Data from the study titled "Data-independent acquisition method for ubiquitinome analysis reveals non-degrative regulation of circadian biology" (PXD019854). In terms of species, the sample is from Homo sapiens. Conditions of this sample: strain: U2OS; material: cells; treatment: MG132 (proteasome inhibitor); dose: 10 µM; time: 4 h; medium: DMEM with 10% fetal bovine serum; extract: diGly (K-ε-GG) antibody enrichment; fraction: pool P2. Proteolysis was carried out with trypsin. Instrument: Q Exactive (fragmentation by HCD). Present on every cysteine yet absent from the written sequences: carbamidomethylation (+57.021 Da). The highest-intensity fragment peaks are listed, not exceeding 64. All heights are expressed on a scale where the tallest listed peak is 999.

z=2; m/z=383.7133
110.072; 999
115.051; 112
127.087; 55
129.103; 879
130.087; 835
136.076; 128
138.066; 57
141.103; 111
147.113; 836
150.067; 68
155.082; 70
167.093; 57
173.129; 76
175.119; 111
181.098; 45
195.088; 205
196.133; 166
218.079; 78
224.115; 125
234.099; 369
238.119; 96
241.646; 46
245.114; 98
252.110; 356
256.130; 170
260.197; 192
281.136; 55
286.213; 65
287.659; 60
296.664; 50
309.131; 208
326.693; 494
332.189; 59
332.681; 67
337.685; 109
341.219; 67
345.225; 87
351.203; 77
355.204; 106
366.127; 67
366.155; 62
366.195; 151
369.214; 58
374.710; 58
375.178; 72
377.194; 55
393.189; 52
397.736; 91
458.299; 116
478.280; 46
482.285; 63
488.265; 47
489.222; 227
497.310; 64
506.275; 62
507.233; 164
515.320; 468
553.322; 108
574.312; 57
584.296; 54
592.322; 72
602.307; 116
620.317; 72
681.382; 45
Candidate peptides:
1) GGHGPTLK 0.99
Calculated monoisotopic mass: 765.4133 Da
Mass error: -1.7 ppm
Intensity explained: 76%
Bond coverage: 6 of 7
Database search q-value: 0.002
Source protein: Thioredoxin reductase 1, cytoplasmic (TXNRD1, Q16881)
Position in protein: 131-138
Cleavage: one end was not made by the enzyme
Ion assignments:
y(1) 147.113
y(2) 260.197
y(4) 458.299
y(5) 515.320
y(6)++ 326.693
y(7)++ 355.204
b(2) 115.051
b(3) 252.110
b(4) 309.131
b(6) 507.233
b(7) 620.317
y(1)-H2O 129.103
y(1)-NH3 130.087
y(5)-H2O 497.310
b(3)-H2O 234.099
b(6)-H2O 489.222
b(6)-H2O++ 245.114
b(7)-H2O 602.307
a(3) 224.115
a(4) 281.136
a(7) 592.322
prec-H2O++ 374.710
internal GP-CO 127.087
internal GP 155.082
internal GH-CO 167.093
internal GH 195.088
internal GPT-H2O 238.119
internal GPT 256.130
internal GPTL 369.214
internal HGPT 393.189
imm(H) 110.072